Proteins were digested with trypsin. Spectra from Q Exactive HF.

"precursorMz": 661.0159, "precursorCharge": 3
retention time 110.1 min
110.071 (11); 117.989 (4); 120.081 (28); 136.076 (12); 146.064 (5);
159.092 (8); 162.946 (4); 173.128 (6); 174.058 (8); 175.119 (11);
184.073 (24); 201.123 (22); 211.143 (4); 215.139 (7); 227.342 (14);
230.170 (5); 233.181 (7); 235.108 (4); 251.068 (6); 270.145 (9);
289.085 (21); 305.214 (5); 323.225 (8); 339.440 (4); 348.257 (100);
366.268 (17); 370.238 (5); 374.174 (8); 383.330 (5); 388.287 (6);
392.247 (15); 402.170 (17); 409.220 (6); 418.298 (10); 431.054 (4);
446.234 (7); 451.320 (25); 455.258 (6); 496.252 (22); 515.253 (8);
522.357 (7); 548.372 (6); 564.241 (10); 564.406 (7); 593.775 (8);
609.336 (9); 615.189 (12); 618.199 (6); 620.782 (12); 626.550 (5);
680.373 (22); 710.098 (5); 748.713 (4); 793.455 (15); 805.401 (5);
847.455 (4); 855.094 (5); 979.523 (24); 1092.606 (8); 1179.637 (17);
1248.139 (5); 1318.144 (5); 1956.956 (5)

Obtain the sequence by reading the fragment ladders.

The 3+ precursor ion, m/z 661.0159, has neutral mass 1980.026 Da.

The y series goes from the C-terminus, and its starting value is water plus a proton (19.018):
y1 175.119: +156.101 = R
y3 409.220: +234.101 = a gap that fits A + Y, or F + S, or H + P (order open)
y4 496.252: +87.032 = S
y5 609.336: +113.084 = L/I
y6 680.373: +71.037 = A
y7 793.455: +113.082 = L/I
y? 979.523: +186.068 = a gap that fits W, or A + D, or E + G (order open)
y? 1092.606: +113.083 = L/I
y? 1179.637: +87.031 = S
Remaining mass between the last y ion and MH+: 801.40 = an unresolved gap

The b series goes from the N-terminus, and its starting value is a proton (1.007):
b1 174.058: +173.051 = M with the terminal +42.01
b2 289.085: +115.027 = D
b3 402.170: +113.085 = L/I
b4 515.253: +113.083 = L/I

Between the cleavages of b 515.253 and y 1179.637, by the precursor mass: 287.15 = a gap that fits M + R (order open)

These steps get as far as [Acetyl]-MDLL<287.15>SL<186.068>LALS<234.101>R, leaving the gaps open. I and L are not distinguished.

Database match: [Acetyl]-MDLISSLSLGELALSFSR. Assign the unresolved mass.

287.15 = SSL (calculated 287.148)
186.068 = GE (calculated 186.064)
234.101 = FS (calculated 234.100)
The whole peptide comes to 1980.024 Da, against 1980.026 measured.

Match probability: 99%
Peak identities:
175.12 y1
409.22 y3
496.25 y4
609.34 y5
680.37 y6
793.46 y7
979.52 y9
1092.61 y10
1179.64 y11
174.06 b1
289.09 b2
402.17 b3
515.25 b4
146.06 a1
374.17 a3
120.08 F immonium